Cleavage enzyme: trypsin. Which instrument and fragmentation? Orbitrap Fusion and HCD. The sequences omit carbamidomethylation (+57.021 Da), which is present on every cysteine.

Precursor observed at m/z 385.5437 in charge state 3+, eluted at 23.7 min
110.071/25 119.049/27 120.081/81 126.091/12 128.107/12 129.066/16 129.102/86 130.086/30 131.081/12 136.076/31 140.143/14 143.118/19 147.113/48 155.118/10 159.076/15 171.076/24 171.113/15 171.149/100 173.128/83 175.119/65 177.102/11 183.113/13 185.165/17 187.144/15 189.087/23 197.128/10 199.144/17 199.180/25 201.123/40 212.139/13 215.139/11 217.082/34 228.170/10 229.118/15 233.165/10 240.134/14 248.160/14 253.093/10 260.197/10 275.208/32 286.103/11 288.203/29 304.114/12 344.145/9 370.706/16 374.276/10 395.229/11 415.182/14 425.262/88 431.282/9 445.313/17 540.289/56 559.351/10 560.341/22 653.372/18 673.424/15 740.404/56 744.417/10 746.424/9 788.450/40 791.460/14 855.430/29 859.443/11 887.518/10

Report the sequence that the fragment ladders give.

Converting the precursor at m/z 385.5437 (3+) to neutral mass gives 1153.609 Da.

The y ladder begins at 19.018 (water plus a proton) and is read from the C-terminus:
y1 175.119: +156.101 = R
y2 288.203: +113.084 = L/I
y3 425.262: +137.059 = H
y4 540.289: +115.027 = D
y5 653.372: +113.083 = L/I
y6 740.404: +87.032 = S
y7 855.430: +115.026 = D
MH+ - last y ion: 299.19 = an unread stretch

What the steps support is [gap 299.19]DSLDHLR; they leave the rest open. Leu and Ile weigh the same, so both are written L.

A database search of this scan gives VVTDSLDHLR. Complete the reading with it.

299.19 Da is VVT, whose residues add up to 299.185.
Its calculated mass is 1153.609 Da, and the precursor gives 1153.609.

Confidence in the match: confident
Identified fragments: {"y1": 175.119, "y2": 288.203, "y3": 425.262, "y4": 540.289, "y5": 653.372, "y6": 740.404, "y6 2+": 370.706, "y7": 855.430, "b2": 199.144, "a2": 171.149, "int(TDS-H2O)": 286.103, "int(TDS)": 304.114, "Imm-H": 110.071}